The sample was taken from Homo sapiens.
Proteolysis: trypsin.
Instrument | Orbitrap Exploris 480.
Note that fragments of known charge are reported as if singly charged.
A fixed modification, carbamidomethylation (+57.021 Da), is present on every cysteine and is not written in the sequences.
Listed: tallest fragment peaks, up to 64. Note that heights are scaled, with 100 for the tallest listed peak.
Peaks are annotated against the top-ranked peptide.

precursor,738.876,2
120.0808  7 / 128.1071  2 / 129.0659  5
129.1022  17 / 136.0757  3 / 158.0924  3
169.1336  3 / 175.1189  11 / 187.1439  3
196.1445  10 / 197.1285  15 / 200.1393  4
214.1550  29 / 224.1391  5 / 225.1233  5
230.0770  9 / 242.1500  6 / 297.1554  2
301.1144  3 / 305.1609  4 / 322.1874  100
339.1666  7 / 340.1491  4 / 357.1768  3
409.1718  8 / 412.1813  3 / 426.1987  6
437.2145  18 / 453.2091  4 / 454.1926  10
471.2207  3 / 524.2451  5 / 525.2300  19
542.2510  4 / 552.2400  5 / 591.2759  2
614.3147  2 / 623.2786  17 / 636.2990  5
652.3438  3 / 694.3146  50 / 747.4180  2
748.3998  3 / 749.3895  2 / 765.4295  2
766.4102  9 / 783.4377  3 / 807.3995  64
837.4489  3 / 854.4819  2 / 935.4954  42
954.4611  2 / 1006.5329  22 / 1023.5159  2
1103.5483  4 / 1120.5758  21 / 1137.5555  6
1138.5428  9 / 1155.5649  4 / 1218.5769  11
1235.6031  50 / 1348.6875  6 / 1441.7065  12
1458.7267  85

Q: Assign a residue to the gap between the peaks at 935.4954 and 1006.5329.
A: With a residue mass of 71.0371, alanine (A) matches the gap of 71.0375.

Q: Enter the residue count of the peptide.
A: The peptide is 13 residues long.

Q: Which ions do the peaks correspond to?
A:
175.1189	y1 +R
322.1874	y2 +F
437.2145	y3 +D
552.2400	y4 +D
623.2786	y5 +A
694.3146	y6 +A
807.3995	y7 +L
935.4954	y8 +K
1006.5329	y9 +A
1120.5758	y10 +N
1235.6031	y11 +D
1348.6875	y12 +I
242.1500	b2 +QI
357.1768	b3 +D
471.2207	b4 +N
783.4377	b7 +AKL
1155.5649	b11
158.0924	y1-NH3
305.1609	y2-NH3
1103.5483	y10-NH3
1218.5769	y11-NH3
224.1391	b2-H2O
225.1233	b2-NH3
339.1666	b3-H2O
340.1491	b3-NH3
453.2091	b4-H2O
454.1926	b4-NH3
524.2451	b5-H2O
525.2300	b5-NH3
652.3438	b6-H2O
765.4295	b7-H2O
766.4102	b7-NH3
837.4489	b8-NH3
1023.5159	b10-NH3
1137.5555	b11-H2O
1138.5428	b11-NH3
214.1550	a2
200.1393	int(AK)
230.0770	int(DN)
301.1144	int(DNA)
120.0808	immonium F

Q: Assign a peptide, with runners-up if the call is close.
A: QIDNAKLAADDFR
Assignment confidence: almost certain, 99%

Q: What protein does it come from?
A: Keratin, type I cuticular Ha1 (KRT31, Q15323), residues 130 to 142 (not unique: other genes encoding it, 4).

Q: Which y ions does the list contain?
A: y1, y2, y3, y4, y5, y6, y7, y8, y9, y10, y11 and y12.

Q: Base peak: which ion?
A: m/z 322.1874, ion y2, the last 2 residues (FR), charge 1+.